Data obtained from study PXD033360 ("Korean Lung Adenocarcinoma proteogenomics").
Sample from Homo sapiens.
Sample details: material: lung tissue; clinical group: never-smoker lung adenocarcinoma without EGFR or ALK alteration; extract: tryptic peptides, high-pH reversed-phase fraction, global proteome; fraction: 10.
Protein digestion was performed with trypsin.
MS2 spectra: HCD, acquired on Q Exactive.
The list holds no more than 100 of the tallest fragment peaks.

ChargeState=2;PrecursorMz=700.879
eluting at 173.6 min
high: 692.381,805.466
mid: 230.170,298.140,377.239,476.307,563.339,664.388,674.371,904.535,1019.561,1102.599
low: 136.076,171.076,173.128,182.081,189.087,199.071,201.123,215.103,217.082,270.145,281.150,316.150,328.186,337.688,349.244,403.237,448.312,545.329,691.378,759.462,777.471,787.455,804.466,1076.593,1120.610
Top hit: (+229.16)-FVSEIVDTVY
Estimated confidence: very high
PTMs: a TMT 6/10/11-plex tag on the N-terminus
Elemental formula: C63[13C]4H102N11[15N]O20
Bonds covered: 9 of 9
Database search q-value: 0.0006
Taxon: Homo sapiens
Precursor neutral mass: 1399.743 Da
Assigned peaks:
ion	m/z
imm Y	136.076
int(TV-CO)	173.128
y1	182.081
int(SE-CO)	189.087
int(SE-H2O)	199.071
int(TV)	201.123
int(VD)	215.103
int(SE)	217.082
cleaved tag	230.170
y2	281.150
int(VSE-H2O)	298.140
int(VSE)	316.150
int(IVD)	328.186
a1	349.244
b1	377.239
a2	448.312
b2	476.307
b3-H2O	545.329
b3	563.339
a4	664.388
b4-H2O	674.371
b4	692.381
a5	777.471
b5-H2O	787.455
b5	805.466
b6	904.535
b7	1019.561
b8-H2O	1102.599
b8	1120.610